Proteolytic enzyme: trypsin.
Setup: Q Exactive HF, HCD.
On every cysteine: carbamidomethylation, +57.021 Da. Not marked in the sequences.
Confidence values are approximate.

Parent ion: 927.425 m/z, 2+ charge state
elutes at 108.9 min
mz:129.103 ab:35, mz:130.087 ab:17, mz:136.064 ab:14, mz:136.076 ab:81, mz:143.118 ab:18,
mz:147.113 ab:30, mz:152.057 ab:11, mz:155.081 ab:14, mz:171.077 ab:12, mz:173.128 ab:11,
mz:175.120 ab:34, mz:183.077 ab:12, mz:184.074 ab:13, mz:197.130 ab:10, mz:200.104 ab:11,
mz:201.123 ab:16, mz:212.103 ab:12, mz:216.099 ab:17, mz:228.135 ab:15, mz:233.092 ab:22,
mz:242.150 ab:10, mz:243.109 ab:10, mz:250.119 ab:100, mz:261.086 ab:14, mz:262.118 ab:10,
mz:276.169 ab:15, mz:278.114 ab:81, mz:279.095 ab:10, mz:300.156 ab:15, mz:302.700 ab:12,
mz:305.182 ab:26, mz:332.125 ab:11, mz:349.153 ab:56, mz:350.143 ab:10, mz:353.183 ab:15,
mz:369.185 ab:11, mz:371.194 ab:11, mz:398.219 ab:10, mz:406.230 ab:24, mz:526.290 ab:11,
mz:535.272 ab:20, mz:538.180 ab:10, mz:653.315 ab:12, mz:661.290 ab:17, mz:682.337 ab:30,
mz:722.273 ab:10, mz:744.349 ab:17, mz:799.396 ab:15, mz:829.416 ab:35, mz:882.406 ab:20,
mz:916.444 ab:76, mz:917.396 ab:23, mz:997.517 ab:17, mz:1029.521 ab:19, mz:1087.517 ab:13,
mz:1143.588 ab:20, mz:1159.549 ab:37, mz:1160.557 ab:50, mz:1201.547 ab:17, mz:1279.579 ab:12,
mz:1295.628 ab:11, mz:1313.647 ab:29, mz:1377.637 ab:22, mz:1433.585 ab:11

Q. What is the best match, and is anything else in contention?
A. NYAQSM[Oxidation]NISFFETSAK
Confidence in the match: firm

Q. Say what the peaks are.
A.
129.103,y1-H2O+
130.087,y1-NH3+
136.076,imm(Y)
147.113,y1+
200.104,internal-AQ
201.123,y2-NH3+
216.099,internal-QS
228.135,internal-NI
250.119,a2+
261.086,b2-NH3+
278.114,b2+
305.182,y3+
332.125,b3-NH3+
349.153,b3+
406.230,y4+
535.272,y5+
682.337,y6+
744.349,y13-H2O++
829.416,y7+
916.444,y8+
1029.521,y9+
1313.647,y12-CH4SO+
1377.637,y12+

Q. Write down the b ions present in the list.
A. b2 and b3.